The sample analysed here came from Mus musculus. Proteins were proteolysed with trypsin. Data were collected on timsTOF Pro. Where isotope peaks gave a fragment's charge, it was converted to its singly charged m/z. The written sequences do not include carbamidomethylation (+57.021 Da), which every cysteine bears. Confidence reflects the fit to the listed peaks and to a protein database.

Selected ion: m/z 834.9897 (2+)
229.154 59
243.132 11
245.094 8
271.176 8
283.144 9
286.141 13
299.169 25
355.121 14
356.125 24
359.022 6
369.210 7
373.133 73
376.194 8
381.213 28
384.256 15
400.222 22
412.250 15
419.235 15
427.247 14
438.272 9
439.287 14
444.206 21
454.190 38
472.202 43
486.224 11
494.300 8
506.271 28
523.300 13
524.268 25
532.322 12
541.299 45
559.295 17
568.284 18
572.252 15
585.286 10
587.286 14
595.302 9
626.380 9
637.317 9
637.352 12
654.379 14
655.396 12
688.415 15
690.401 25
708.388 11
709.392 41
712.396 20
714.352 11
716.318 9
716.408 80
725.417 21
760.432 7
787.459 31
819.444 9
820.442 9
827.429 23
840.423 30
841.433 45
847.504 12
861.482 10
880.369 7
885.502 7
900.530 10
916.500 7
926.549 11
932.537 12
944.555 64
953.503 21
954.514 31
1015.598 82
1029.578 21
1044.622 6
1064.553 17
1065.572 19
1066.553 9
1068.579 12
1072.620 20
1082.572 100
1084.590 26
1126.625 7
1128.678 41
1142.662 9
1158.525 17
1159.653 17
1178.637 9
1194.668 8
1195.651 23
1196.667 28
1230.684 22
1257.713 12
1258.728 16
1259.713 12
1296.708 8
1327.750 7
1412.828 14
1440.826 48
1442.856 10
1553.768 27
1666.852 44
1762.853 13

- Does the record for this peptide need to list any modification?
  Modifications to report: none.

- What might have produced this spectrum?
  ANLLEIAPHLSAPLPI
Reliability: near certain, 99%

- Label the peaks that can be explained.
  1015.598 = y10; 944.555 = y9; 229.154 = y2; 1440.826 = b14; 541.299 = b5; 1128.678 = y11; 506.271 = int(PHLSA); 524.268 = b5-NH3; 299.169 = b3; 1230.684 = b12; 725.417 = b7; 712.396 = b14-NH3++; 1072.620 = b10; 1159.653 = b11; 412.250 = b4; 439.287 = y4; 654.379 = b6; 1412.828 = a14; 637.352 = b6-NH3; 1257.713 = y12; 847.504 = y8; 708.388 = b7-NH3; 926.549 = y9-H2O; 271.176 = a3; 760.432 = b15-H2O++; 1327.750 = b13; 1044.622 = a10

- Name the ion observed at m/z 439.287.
  The m/z 439.287 peak is y4, meaning the last 4 residues (PLPI), charge 1+.

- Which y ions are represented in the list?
  y2, y4, y8, y9, y10, y11 and y12.

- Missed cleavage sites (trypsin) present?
  No.

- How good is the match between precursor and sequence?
  Calc. m/z 834.9878, error +2.3 ppm.